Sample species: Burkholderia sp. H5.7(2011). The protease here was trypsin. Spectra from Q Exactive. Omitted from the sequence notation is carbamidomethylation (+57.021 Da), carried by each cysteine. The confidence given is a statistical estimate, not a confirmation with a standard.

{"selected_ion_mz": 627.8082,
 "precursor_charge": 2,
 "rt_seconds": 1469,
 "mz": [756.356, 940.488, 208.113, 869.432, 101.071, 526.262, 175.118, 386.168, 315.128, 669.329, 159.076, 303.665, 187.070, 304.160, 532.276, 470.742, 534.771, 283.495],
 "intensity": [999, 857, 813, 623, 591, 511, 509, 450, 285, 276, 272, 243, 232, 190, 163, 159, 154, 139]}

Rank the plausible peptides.
DAQALSHVEER
Match probability: 99%

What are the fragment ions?
- 756.356: y6
- 940.488: y8
- 869.432: y7
- 101.071: imm. Q
- 526.262: y9-NH3++
- 175.118: y1
- 386.168: b4
- 315.128: b3
- 669.329: y5
- 159.076: a2
- 187.070: b2
- 304.160: y2
- 532.276: y4
- 470.742: y8++
- 534.771: y9++

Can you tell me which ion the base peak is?
For m/z 756.356, the assignment is y6: the last 6 residues (SHVEER), charge 1+.

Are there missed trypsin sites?
None were missed.

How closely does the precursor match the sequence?
m/z calculated: 627.8073. Resulting error: +1.4 ppm.